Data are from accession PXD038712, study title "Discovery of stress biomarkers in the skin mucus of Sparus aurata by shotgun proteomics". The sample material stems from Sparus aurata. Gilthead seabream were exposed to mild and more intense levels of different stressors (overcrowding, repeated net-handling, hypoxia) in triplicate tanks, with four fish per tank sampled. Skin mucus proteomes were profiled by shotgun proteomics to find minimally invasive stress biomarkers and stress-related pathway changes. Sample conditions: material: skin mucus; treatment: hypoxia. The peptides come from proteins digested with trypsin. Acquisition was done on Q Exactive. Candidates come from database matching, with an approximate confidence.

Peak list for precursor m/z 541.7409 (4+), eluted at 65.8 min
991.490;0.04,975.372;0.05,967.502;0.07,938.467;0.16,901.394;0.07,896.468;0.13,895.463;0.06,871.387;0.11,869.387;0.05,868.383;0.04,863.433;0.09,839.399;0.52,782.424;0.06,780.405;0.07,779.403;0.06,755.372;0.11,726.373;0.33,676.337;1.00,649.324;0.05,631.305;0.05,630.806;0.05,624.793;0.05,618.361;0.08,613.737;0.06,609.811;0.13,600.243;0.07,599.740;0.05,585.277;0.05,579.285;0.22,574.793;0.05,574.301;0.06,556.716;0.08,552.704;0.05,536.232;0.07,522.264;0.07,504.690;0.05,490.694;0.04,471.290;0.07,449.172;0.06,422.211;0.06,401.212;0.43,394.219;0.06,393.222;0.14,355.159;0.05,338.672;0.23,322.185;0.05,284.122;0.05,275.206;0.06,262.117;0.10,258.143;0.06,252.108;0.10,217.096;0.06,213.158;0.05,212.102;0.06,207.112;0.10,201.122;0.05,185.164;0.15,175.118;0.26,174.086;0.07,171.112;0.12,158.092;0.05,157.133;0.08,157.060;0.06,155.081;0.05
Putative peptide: NSQC[Carbamidomethyl]HNYAGGHVYPGEAFR - 0.99
Bonds covered: 10 of 18
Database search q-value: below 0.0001
Protein match: thioredoxin-dependent peroxiredoxin (PRDX4, A0A671TQ81)
Location: 94-112
Protein's organism: Sparus aurata
Observed mass: 2162.934 Da
Identified fragments:
ion	m/z
y6	676.337
y7	839.399
y1	175.118
y6^2+	338.672
y5	579.285
y8	938.467
y3	393.222
int(HN)	252.108
a2	174.086
y4	522.264
b11^2+	613.737
y2	322.185
y12^2+ 13C	631.305
int(PG)	155.081
b8	975.372
y1-NH3	158.092
int(PGEA)	355.159
int(PGE)	284.122
y12^2+	630.806